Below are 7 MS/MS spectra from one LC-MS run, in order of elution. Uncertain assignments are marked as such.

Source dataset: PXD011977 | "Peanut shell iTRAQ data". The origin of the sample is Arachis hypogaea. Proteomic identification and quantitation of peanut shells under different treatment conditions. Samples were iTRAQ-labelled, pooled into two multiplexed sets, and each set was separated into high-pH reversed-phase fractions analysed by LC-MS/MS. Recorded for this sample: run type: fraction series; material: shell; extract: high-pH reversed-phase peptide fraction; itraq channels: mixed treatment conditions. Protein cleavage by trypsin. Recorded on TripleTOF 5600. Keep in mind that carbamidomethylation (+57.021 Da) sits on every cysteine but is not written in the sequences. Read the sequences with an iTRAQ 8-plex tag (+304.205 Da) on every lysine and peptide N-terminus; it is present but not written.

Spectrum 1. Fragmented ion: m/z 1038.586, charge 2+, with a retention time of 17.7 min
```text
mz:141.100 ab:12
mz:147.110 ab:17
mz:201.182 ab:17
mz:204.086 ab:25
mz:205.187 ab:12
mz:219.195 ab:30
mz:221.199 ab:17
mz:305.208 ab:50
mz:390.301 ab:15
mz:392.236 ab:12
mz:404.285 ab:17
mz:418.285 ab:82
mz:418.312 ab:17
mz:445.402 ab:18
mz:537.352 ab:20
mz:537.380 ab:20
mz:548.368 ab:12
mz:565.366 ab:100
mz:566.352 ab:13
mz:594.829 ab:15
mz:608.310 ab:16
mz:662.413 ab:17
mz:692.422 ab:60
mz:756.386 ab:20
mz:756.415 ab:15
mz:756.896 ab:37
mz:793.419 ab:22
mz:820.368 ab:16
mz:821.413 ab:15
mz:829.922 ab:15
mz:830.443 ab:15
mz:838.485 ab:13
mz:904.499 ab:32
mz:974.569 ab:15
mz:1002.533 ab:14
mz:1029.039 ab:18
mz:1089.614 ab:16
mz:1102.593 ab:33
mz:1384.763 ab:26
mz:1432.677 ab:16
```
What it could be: {"IFPPNTPTPN[+0.9840]SGPK": 0.99}
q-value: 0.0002
Species: Arachis hypogaea
Measured neutral mass: 2075.157 Da
Ion assignments: 565.366 [b2]; 692.422 [y4]; 1102.593 [y8]; 904.499 [y6]; 1384.763 [b10]; 537.380 [a2]; 662.413 [b3]; 829.922 [y13 2+]; 821.413 [y13-NH3 2+]; 390.301 [a1]; 756.415 [y12 2+]; 974.569 [b6]; 548.368 [y2]

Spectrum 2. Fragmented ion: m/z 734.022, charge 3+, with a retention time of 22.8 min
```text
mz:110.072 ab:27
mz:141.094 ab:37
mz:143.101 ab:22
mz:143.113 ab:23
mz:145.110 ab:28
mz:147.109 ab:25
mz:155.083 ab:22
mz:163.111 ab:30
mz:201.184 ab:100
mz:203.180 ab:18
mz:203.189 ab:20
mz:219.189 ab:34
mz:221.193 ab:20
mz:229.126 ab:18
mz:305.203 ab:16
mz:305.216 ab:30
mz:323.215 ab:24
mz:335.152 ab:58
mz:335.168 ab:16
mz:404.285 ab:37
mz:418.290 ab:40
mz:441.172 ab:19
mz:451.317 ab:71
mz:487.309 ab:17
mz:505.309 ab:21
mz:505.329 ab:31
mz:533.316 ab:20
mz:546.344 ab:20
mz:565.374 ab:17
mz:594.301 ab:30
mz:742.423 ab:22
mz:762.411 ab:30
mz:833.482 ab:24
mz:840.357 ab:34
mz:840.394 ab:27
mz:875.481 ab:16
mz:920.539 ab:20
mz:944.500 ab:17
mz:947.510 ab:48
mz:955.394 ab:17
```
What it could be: {"LSISAGSPGGNN[+0.9840]GVSFDCR": 0.75}
Measured neutral mass: 2199.044 Da
Ion assignments: 335.152 [y2]; 418.290 [b1]; 840.357 [y7]; 505.329 [b2]; 920.539 [b7]; 487.309 [b2-H2O]; 955.394 [y8]

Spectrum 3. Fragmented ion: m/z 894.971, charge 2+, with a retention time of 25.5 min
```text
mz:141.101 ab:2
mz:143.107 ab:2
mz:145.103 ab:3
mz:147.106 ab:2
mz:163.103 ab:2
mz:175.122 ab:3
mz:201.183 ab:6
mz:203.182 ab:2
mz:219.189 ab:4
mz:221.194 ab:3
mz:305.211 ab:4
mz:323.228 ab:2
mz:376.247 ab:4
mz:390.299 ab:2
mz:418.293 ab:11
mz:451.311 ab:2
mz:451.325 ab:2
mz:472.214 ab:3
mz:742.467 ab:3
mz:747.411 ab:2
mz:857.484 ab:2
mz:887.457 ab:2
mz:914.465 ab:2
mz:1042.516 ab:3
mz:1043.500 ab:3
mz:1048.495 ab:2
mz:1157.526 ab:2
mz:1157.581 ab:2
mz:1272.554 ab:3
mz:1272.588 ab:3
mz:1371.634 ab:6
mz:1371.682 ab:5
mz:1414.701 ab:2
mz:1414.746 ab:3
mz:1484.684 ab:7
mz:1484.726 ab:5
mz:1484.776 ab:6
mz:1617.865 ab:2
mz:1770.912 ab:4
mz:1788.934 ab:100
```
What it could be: {"IVDDQSILED[-18.0106]EAR": 0.80}
Measured neutral mass: 1787.927 Da
Ion assignments: 418.293 [b1]; 1371.634 [y12]; 305.211 [intact tag]; 1272.554 [y11]; 175.122 [y1]; 472.214 [y4]; 1042.516 [y9]; 1414.746 [b10]; 1157.526 [y10]; 914.465 [y8]; 390.299 [a1]; 747.411 [b4]; 857.484 [b5-H2O]

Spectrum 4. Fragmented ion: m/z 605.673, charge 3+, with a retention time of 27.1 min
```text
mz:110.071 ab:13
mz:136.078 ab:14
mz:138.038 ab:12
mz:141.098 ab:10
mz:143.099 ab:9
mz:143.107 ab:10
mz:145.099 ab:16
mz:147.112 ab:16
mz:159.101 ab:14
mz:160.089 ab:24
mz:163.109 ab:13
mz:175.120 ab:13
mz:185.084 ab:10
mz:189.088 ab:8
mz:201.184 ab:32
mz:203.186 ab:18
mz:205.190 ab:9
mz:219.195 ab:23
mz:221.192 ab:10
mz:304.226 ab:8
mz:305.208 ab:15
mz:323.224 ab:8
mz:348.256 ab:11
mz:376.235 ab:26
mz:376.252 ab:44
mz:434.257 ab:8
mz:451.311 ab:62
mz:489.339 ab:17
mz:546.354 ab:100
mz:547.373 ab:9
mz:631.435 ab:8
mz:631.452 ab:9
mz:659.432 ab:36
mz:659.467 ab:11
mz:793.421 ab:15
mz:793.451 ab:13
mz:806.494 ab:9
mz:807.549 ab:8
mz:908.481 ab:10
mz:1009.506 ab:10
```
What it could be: {"ALGIFTDSD[-18.0106]GTK": 0.40, "ALGIFTDSDGT[-18.0106]K": 0.25, "ALGIFTDS[-18.0106]DGTK": 0.10, "ALGIFTD[-18.0106]SDGTK": 0.10}
Too few site-determining ions to place the modification firmly.
Measured neutral mass: 1813.997 Da
Ion assignments under the best match: 546.354 [b3]; 451.311 [y1]; 376.252 [b1]; 659.432 [b4]; 489.339 [b2]; 793.421 [y5]; 348.256 [a1]; 908.481 [y6]; 1009.506 [y7]; 806.494 [b5]

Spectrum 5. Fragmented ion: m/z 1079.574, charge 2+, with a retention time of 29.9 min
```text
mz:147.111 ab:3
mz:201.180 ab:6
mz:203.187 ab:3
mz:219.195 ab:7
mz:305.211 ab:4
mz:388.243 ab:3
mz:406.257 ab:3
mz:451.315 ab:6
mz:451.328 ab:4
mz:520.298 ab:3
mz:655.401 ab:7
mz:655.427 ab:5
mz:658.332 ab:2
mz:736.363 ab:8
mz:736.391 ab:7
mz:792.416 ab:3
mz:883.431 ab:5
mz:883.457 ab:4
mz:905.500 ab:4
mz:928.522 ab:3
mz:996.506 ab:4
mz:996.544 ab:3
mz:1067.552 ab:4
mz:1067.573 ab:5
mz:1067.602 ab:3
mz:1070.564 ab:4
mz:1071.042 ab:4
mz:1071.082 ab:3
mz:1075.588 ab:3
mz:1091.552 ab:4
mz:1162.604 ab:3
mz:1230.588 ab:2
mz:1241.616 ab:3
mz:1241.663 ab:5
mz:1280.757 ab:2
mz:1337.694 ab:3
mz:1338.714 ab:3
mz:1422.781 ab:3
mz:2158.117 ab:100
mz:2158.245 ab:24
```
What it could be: {"TNTDFLAYTGDGFK": 0.75}
Measured neutral mass: 2157.133 Da
Ion assignments: 736.391 [b4]; 655.401 [y3]; 451.315 [y1]; 1067.573 [b7]; 305.211 [intact tag]; 1091.552 [y7]; 1070.564 [precursor-H2O 2+]; 883.457 [b5]; 1071.042 [precursor-NH3 2+]; 996.544 [b6]; 928.522 [y6]; 406.257 [b1]; 1422.781 [y10]; 520.298 [b2]; 1162.604 [y8]

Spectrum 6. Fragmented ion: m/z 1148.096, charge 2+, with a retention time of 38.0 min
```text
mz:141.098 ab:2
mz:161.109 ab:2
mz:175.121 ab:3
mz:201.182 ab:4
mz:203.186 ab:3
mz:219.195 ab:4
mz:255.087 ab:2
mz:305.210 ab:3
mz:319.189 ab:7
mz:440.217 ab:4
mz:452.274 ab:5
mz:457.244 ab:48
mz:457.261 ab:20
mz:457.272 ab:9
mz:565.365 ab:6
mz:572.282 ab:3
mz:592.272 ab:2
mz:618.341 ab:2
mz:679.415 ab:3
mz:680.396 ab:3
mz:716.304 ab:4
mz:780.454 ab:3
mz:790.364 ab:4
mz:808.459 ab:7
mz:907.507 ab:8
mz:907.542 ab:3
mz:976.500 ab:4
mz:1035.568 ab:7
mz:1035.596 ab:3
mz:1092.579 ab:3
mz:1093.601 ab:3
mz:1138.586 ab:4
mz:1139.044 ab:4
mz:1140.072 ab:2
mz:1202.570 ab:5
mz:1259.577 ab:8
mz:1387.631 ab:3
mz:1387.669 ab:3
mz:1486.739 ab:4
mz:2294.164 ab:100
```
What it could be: {"FLNEVQGPESVAFDPQGR with an M+1 precursor": 0.99}
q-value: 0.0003
Measured neutral mass: 2294.177 Da (M+1 peak)
Ion assignments: 2294.164 [precursor]; 457.244 [y4]; 907.507 [b5]; 1259.577 [y12]; 808.459 [b4]; 1035.568 [b6]; 565.365 [b2]; 452.274 [b1]; 1202.570 [y11]; 1138.586 [precursor-H2O 2+]; 1486.739 [y14]; 976.500 [y9]; 440.217 [y4-NH3]; 780.454 [a4]; 679.415 [b3]; 1387.669 [y13]; 305.210 [intact tag]; 1092.579 [b7]; 175.121 [y1]; 572.282 [y5]

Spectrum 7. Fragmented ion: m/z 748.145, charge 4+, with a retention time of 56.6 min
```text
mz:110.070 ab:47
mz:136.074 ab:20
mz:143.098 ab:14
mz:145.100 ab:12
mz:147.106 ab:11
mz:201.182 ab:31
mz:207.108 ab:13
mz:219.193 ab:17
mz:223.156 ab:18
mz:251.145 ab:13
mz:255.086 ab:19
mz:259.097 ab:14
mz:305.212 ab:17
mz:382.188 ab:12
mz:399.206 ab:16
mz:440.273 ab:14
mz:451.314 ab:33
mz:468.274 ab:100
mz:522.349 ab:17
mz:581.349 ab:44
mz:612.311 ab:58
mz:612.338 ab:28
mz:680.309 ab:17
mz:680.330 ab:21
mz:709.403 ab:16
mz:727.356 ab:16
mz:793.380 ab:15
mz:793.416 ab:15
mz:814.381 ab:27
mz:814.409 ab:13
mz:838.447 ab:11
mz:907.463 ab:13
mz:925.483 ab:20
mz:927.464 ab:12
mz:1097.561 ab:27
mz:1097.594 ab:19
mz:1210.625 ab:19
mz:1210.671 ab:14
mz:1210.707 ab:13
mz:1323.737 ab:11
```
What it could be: {"YIQESFAN[+0.9840]GTLHLIGLLSDGGVHSR": 0.70, "YIQESFANGTLHLIGLLSDGGVHSR with an M+1 precursor": 0.20}
The 1 Da shift has two readings: isotope or deamidation.
Measured neutral mass: 2988.551 Da
Ion assignments under the best match: 468.274 [b1]; 612.311 [y6]; 110.070 [imm. H]; 581.349 [b2]; 1097.561 [y11]; 814.381 [y8]; 925.483 [b5]; 136.074 [imm. Y]; 305.212 [intact tag]; 727.356 [y7]; 709.403 [b3]; 399.206 [y3]; 1210.671 [y12]; 440.273 [a1]; 907.463 [b5-H2O]; 927.464 [y9]; 382.188 [y3-NH3]; 838.447 [b4]; 1323.737 [y13]